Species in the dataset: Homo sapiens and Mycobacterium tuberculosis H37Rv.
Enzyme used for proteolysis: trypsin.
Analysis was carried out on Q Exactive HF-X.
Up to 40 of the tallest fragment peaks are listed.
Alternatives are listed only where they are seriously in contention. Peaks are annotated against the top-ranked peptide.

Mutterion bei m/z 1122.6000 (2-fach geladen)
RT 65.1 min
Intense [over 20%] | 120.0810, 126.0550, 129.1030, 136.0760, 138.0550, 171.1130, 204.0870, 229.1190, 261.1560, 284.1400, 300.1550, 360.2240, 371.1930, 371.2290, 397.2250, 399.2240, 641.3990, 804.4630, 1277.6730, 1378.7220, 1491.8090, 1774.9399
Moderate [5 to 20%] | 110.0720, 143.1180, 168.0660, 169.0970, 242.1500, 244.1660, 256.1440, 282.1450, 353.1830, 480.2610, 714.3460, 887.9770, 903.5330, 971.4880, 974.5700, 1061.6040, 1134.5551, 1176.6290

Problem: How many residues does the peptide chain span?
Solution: It contains 21 residues.

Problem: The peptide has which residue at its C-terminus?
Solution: Residue: lysine (K).

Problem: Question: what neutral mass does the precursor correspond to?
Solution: 2243.185 Da, obtained as 2 × (m/z − 1.00728).

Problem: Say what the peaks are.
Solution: 129.1030 y1-H2O; 136.0760 Y immonium; 143.1180 int(AV-CO); 169.0970 int(AP); 171.1130 int(AV); 229.1190 b2; 242.1500 int(AVA); 256.1440 int(PW-CO); 261.1560 y2; 282.1450 b3-H2O; 284.1400 int(PW); 300.1550 b3; 360.2240 y3; 371.1930 int(EAVA); 371.2290 a4; 397.2250 int(PWL); 399.2240 b4; 641.3990 y6; 714.3460 int(PWLTTD); 804.4630 y7; 887.9770 y16²⁺; 903.5330 y8; 974.5700 y9; 1061.6040 y10; 1176.6290 y11; 1277.6730 y12; 1378.7220 y13; 1491.8090 y14; 1774.9399 y16

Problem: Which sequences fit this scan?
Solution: VEAVAPWLTTDSAVYPAIVNK - confident, 99%